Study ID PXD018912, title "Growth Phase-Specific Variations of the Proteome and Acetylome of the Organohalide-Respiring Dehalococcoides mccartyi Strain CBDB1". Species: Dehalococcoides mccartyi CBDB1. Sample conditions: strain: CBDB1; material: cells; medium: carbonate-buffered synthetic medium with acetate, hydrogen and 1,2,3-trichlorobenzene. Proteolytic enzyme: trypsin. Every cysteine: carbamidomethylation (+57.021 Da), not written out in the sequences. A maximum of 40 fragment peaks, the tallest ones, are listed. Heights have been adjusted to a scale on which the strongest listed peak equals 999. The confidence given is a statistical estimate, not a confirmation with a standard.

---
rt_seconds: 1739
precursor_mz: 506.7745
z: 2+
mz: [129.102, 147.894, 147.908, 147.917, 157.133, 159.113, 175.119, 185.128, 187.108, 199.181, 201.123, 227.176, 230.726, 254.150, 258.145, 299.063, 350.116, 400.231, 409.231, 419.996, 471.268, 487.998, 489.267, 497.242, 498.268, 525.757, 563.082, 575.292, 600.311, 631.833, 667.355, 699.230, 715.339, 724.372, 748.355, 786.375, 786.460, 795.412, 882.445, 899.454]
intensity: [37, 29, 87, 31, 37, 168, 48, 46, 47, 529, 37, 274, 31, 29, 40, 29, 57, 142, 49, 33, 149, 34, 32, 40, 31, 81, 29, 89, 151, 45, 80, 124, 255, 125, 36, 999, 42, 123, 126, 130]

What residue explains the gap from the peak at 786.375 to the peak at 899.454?
For a gap of 113.079, the match is leucine or isoleucine (L/I), with residue mass 113.084.

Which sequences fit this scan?
LLADEAPQR (almost certain)

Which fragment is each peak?
  157.133 int LA-CO
  175.119 y1
  185.128 int LA
  199.181 a2
  227.176 b2
  400.231 y3
  471.268 y4
  600.311 y5
  715.339 y6
  786.375 y7
  899.454 y8

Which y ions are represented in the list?
y1, y3, y4, y5, y6, y7 and y8.

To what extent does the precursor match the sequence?
Calculation gives m/z 506.7747, hence an error of -0.5 ppm.

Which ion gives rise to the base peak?
Ion y7 is the peak at m/z 786.375: the last 7 residues (ADEAPQR), charge 1+.

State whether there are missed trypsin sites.
No.